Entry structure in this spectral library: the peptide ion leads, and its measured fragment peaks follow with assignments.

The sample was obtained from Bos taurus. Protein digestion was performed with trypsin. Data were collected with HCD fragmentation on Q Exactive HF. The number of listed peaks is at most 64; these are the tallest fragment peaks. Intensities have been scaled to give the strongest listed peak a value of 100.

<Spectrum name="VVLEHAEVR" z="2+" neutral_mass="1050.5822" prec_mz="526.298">
<ions>
  <p x="110.071" ab="46.3" ann="immonium H"/>
  <p x="129.102" ab="18.7"/>
  <p x="147.113" ab="11.8"/>
  <p x="159.112" ab="6.5"/>
  <p x="171.077" ab="7.5"/>
  <p x="171.149" ab="79.1" ann="a(2)"/>
  <p x="173.092" ab="8.3"/>
  <p x="175.119" ab="37.8" ann="y(1)"/>
  <p x="183.113" ab="5.9"/>
  <p x="185.165" ab="6.3" ann="internal VL-CO"/>
  <p x="199.109" ab="10.0"/>
  <p x="199.144" ab="51.0" ann="b(2)"/>
  <p x="201.123" ab="50.9" ann="internal EV-CO"/>
  <p x="209.105" ab="10.1" ann="internal HA"/>
  <p x="209.139" ab="11.9"/>
  <p x="213.161" ab="5.9" ann="internal VL"/>
  <p x="215.139" ab="6.1"/>
  <p x="216.099" ab="5.7"/>
  <p x="218.149" ab="7.6"/>
  <p x="223.156" ab="15.1"/>
  <p x="227.101" ab="8.5"/>
  <p x="229.118" ab="18.8" ann="internal EV"/>
  <p x="251.151" ab="9.5"/>
  <p x="267.105" ab="5.9"/>
  <p x="274.187" ab="25.6" ann="y(2)"/>
  <p x="306.167" ab="37.5" ann="y(5)^2"/>
  <p x="312.227" ab="6.4" ann="b(3)"/>
  <p x="347.167" ab="8.4"/>
  <p x="355.208" ab="17.8"/>
  <p x="356.145" ab="7.8"/>
  <p x="361.682" ab="12.2" ann="y(6)-H2O^2"/>
  <p x="370.687" ab="11.4" ann="y(6)^2"/>
  <p x="380.193" ab="7.1" ann="internal LEH"/>
  <p x="403.229" ab="7.9" ann="y(3)"/>
  <p x="407.228" ab="12.3"/>
  <p x="412.219" ab="40.9"/>
  <p x="427.229" ab="31.8" ann="y(7)^2"/>
  <p x="468.295" ab="6.8"/>
  <p x="469.232" ab="6.3"/>
  <p x="474.266" ab="30.3" ann="y(4)"/>
  <p x="476.763" ab="18.7" ann="y(8)^2"/>
  <p x="480.215" ab="5.8"/>
  <p x="483.539" ab="21.2"/>
  <p x="483.874" ab="14.6"/>
  <p x="518.258" ab="8.1"/>
  <p x="536.274" ab="5.8"/>
  <p x="571.338" ab="6.5"/>
  <p x="578.293" ab="7.6"/>
  <p x="580.268" ab="7.8"/>
  <p x="597.334" ab="15.0"/>
  <p x="606.288" ab="9.6"/>
  <p x="611.324" ab="59.5" ann="y(5)"/>
  <p x="677.320" ab="12.8"/>
  <p x="708.364" ab="6.9"/>
  <p x="722.355" ab="7.3" ann="y(6)-H2O"/>
  <p x="725.397" ab="10.6"/>
  <p x="726.378" ab="23.9"/>
  <p x="740.365" ab="57.8" ann="y(6)"/>
  <p x="802.440" ab="16.3"/>
  <p x="814.439" ab="11.7"/>
  <p x="823.428" ab="45.5"/>
  <p x="853.451" ab="100.0" ann="y(7)"/>
  <p x="913.500" ab="6.1"/>
  <p x="952.516" ab="10.3" ann="y(8)"/>
</ions>
</Spectrum>
Posterior probability: 99%

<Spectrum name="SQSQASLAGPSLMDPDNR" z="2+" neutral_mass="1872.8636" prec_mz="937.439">
<ions>
  <p x="110.071" ab="26.4"/>
  <p x="120.080" ab="18.0"/>
  <p x="129.102" ab="28.1"/>
  <p x="147.112" ab="19.5"/>
  <p x="155.081" ab="19.8"/>
  <p x="171.076" ab="23.5"/>
  <p x="175.119" ab="29.9" ann="y(1)"/>
  <p x="183.150" ab="53.8"/>
  <p x="185.164" ab="57.4"/>
  <p x="211.144" ab="60.0"/>
  <p x="212.104" ab="17.6"/>
  <p x="215.141" ab="19.0"/>
  <p x="216.100" ab="30.2" ann="b(2)"/>
  <p x="227.105" ab="28.1"/>
  <p x="227.493" ab="20.3"/>
  <p x="240.137" ab="17.2"/>
  <p x="242.150" ab="19.0" ann="internal LAG"/>
  <p x="268.167" ab="21.3"/>
  <p x="289.161" ab="36.1" ann="y(2)"/>
  <p x="294.179" ab="16.6"/>
  <p x="340.184" ab="31.6"/>
  <p x="462.271" ab="74.7"/>
  <p x="484.212" ab="18.0" ann="b(5)-H2O"/>
  <p x="501.241" ab="100.0" ann="y(4)"/>
  <p x="526.263" ab="18.1"/>
  <p x="530.293" ab="38.4"/>
  <p x="621.325" ab="24.6"/>
  <p x="631.823" ab="24.4"/>
  <p x="658.347" ab="17.8"/>
  <p x="745.371" ab="16.4"/>
  <p x="768.345" ab="21.5"/>
  <p x="809.467" ab="25.7"/>
  <p x="822.367" ab="16.8"/>
  <p x="824.379" ab="17.1"/>
  <p x="851.364" ab="15.8"/>
  <p x="858.424" ab="18.0"/>
  <p x="859.405" ab="19.3"/>
  <p x="871.751" ab="16.9"/>
  <p x="872.876" ab="19.4"/>
  <p x="873.377" ab="26.8"/>
  <p x="897.891" ab="20.8"/>
  <p x="911.448" ab="16.3"/>
  <p x="919.467" ab="26.9"/>
  <p x="920.447" ab="32.9"/>
  <p x="928.450" ab="28.8" ann="p-H2O^2"/>
  <p x="944.446" ab="21.0"/>
  <p x="975.460" ab="21.4"/>
  <p x="1004.498" ab="20.7"/>
  <p x="1033.493" ab="19.8"/>
  <p x="1044.485" ab="44.5" ann="y(9)"/>
  <p x="1051.524" ab="16.1"/>
  <p x="1053.507" ab="16.7"/>
  <p x="1061.020" ab="21.2"/>
  <p x="1061.518" ab="36.2"/>
  <p x="1082.016" ab="29.0"/>
  <p x="1101.490" ab="95.4" ann="y(10)"/>
  <p x="1102.509" ab="28.9"/>
  <p x="1118.542" ab="19.1"/>
  <p x="1165.538" ab="18.7"/>
  <p x="1172.527" ab="69.5" ann="y(11)"/>
  <p x="1285.628" ab="20.3" ann="y(12)"/>
  <p x="1292.587" ab="16.5"/>
  <p x="1372.664" ab="30.2" ann="y(13)"/>
  <p x="1443.712" ab="19.7" ann="y(14)"/>
</ions>
</Spectrum>
Posterior probability: 99%

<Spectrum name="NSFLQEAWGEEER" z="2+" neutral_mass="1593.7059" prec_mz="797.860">
<ions>
  <p x="110.072" ab="53.2"/>
  <p x="120.081" ab="75.8" ann="immonium F"/>
  <p x="129.101" ab="25.4"/>
  <p x="136.075" ab="22.4"/>
  <p x="147.112" ab="16.2"/>
  <p x="175.119" ab="91.0" ann="y(1)"/>
  <p x="185.093" ab="31.4"/>
  <p x="199.181" ab="15.6"/>
  <p x="202.084" ab="24.1" ann="b(2)"/>
  <p x="217.133" ab="38.0"/>
  <p x="226.120" ab="40.7"/>
  <p x="227.502" ab="16.5"/>
  <p x="229.095" ab="15.5"/>
  <p x="242.116" ab="44.3"/>
  <p x="242.152" ab="48.5"/>
  <p x="244.133" ab="16.2"/>
  <p x="246.157" ab="17.3"/>
  <p x="261.161" ab="16.2"/>
  <p x="304.162" ab="27.1" ann="y(2)"/>
  <p x="313.188" ab="61.4"/>
  <p x="331.139" ab="23.2" ann="b(3)-H2O"/>
  <p x="341.182" ab="73.1"/>
  <p x="349.151" ab="45.1" ann="b(3)"/>
  <p x="426.272" ab="16.1"/>
  <p x="454.266" ab="29.8"/>
  <p x="503.239" ab="21.6"/>
  <p x="514.257" ab="23.6"/>
  <p x="588.309" ab="44.0"/>
  <p x="619.275" ab="29.5" ann="y(5)"/>
  <p x="675.772" ab="20.9"/>
  <p x="676.378" ab="18.0"/>
  <p x="701.398" ab="39.6"/>
  <p x="753.352" ab="15.2"/>
  <p x="771.359" ab="34.4"/>
  <p x="775.357" ab="17.7"/>
  <p x="780.354" ab="16.3"/>
  <p x="805.354" ab="31.3" ann="y(6)"/>
  <p x="836.411" ab="23.4"/>
  <p x="861.435" ab="24.2"/>
  <p x="876.381" ab="41.7" ann="y(7)"/>
  <p x="900.395" ab="51.0"/>
  <p x="965.451" ab="37.4"/>
  <p x="969.981" ab="23.6"/>
  <p x="1005.424" ab="49.2" ann="y(8)"/>
  <p x="1011.433" ab="26.5"/>
  <p x="1012.514" ab="33.4"/>
  <p x="1028.450" ab="55.8"/>
  <p x="1078.532" ab="24.3"/>
  <p x="1107.501" ab="50.1"/>
  <p x="1116.456" ab="19.9" ann="y(9)-NH3"/>
  <p x="1125.592" ab="16.5"/>
  <p x="1133.479" ab="58.4" ann="y(9)"/>
  <p x="1134.505" ab="24.2"/>
  <p x="1141.536" ab="100.0"/>
  <p x="1143.528" ab="17.6"/>
  <p x="1221.570" ab="18.6"/>
  <p x="1241.598" ab="42.0"/>
  <p x="1246.569" ab="32.6" ann="y(10)"/>
  <p x="1247.595" ab="19.1"/>
  <p x="1254.631" ab="55.2"/>
  <p x="1282.575" ab="21.3"/>
  <p x="1350.546" ab="24.2"/>
  <p x="1351.555" ab="25.4"/>
  <p x="1369.654" ab="25.6"/>
</ions>
</Spectrum>
Posterior probability: 99%